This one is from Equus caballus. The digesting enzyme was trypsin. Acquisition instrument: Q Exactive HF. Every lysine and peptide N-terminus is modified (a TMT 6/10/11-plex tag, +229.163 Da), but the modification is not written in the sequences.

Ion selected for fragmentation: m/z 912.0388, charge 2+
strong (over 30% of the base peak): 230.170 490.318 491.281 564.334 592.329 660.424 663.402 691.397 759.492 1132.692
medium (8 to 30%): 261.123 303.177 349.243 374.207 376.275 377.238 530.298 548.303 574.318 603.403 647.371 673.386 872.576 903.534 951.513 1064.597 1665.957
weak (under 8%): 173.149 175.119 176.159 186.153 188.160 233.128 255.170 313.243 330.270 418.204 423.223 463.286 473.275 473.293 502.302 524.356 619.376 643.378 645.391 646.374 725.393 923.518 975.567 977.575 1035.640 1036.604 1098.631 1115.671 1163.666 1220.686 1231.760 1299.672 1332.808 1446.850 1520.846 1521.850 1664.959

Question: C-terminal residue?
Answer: That is lysine (K).

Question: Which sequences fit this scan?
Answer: FNTVPYIVGINK
Confidence: high

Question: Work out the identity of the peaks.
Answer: 230.170 -> cleaved tag, 233.128 -> internal PY-CO, 261.123 -> internal PY, 349.243 -> a1, 374.207 -> internal PYI, 376.275 -> y1, 377.238 -> b1, 463.286 -> a2, 473.275 -> b2-H2O, 473.293 -> y2-NH3, 490.318 -> y2, 491.281 -> b2, 530.298 -> internal PYIVG, 564.334 -> a3, 574.318 -> b3-H2O, 592.329 -> b3, 603.403 -> y3, 643.378 -> internal PYIVGI, 660.424 -> y4, 663.402 -> a4, 673.386 -> b4-H2O, 691.397 -> b4, 759.492 -> y5, 872.576 -> y6, 903.534 -> prec-NH3++, 923.518 -> a6, 951.513 -> b6, 1035.640 -> y7, 1036.604 -> a7, 1064.597 -> b7, 1115.671 -> y8-NH3, 1132.692 -> y8, 1163.666 -> b8, 1220.686 -> b9, 1231.760 -> y9, 1332.808 -> y10, 1446.850 -> y11

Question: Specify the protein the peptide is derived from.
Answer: Carboxylic ester hydrolase (LOC100051065, A0A3Q2LAR7), residues 340 to 351 (not unique: other genes encoding it, 3).

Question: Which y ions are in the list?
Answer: y1, y2, y3, y4, y5, y6, y7, y8, y9, y10 and y11.